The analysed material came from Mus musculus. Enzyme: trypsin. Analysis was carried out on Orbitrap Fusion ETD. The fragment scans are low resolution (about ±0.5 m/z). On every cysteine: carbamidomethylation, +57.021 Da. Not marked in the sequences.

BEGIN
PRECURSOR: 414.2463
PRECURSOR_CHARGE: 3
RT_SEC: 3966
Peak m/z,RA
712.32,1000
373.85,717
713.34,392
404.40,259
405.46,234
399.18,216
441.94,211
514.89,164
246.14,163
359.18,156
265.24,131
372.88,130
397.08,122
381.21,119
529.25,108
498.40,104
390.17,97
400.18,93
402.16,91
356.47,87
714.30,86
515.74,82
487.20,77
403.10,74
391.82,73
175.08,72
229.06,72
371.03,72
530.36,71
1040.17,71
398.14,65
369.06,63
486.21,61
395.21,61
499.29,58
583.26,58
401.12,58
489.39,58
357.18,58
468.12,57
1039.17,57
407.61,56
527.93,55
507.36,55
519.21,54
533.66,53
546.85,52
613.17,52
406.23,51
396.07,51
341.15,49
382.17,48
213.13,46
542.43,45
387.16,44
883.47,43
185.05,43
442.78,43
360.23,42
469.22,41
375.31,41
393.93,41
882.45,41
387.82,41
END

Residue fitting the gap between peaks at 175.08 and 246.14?
Difference 71.06, in line with alanine (A) (residue mass 71.04).

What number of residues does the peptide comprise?
Residues: 12.

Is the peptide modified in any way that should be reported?
No reportable modification.

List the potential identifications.
VLAALDELGLAR [0.99]

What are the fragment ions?
175.08 is y1 | 185.05 is a2 | 213.13 is b2 | 229.06 is y2-NH3 | 246.14 is y2 | 265.24 is y5²⁺ | 341.15 is y3-H2O | 356.47 is b7²⁺ | 359.18 is y3 | 360.23 is y3 M+1 | 387.16 is y7²⁺ | 399.18 is y4-NH3 | 404.40 is b8-H2O²⁺ | 441.94 is b9²⁺ | 468.12 is b5 | 498.40 is b10²⁺ | 514.89 is y10²⁺ | 529.25 is y5 | 583.26 is b6 | 712.32 is b7 | 713.34 is b7 M+1 | 882.45 is b9

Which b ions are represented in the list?
b2, b5, b6, b7, b9 and b10.

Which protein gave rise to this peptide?
Steryl-sulfatase (Sts, P50427), residues 330 to 341.